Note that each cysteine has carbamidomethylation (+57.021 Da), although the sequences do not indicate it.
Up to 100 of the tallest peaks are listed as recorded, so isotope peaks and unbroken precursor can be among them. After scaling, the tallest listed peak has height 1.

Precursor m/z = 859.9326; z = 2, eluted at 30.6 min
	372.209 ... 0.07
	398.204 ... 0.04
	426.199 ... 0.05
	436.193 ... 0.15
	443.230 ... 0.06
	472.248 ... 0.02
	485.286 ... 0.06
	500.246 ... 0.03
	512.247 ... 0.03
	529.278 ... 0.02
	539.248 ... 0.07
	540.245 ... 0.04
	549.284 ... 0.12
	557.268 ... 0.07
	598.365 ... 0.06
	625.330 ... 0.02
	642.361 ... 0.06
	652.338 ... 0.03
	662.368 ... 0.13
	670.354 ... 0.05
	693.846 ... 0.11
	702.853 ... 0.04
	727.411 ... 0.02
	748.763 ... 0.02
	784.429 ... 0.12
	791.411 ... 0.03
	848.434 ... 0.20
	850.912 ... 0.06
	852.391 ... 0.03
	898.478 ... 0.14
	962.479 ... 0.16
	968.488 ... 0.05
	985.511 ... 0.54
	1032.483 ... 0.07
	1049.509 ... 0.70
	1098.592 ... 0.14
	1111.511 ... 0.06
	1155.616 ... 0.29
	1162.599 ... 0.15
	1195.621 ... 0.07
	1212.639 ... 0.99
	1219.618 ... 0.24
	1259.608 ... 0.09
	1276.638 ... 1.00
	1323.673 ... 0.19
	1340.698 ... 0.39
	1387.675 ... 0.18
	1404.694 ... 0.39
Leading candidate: SGGIQGGISNGEIINM[+15.9949]R
Confidence: 99%
Mods: oxidation on M16; Matched intensity: 87%; Bond coverage: 10 of 16
Fragment matches: 426.199 b5-17, 443.230 b5, 485.286 y4-64, 500.246 b6, 529.278 a7, 549.284 y4, 557.268 b7, 642.361 a8, 652.338 b8-18, 662.368 y5, 670.354 b8, 693.846 y13-18^2+, 702.853 y13^2+, 727.411 y6-64, 784.429 y7-64, 791.411 y6, 848.434 y7, 898.478 y8-64, 962.479 y8, 985.511 y9-64, 1032.483 y9-17, 1049.509 y9, 1098.592 y10-64, 1155.616 y11-64, 1162.599 y10, 1212.639 y12-64, 1219.618 y11, 1259.608 y12-17, 1276.638 y12, 1340.698 y13-64, 1387.675 y13-17, 1404.694 y13

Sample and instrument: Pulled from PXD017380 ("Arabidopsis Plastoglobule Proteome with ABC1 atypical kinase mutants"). Sample: Arabidopsis thaliana. Recorded for this sample: strain: Col-0; time: 2.5 weeks growth; medium: soil, 16 hour photoperiod. The proteins had been digested by trypsin. Data acquired on Q Exactive.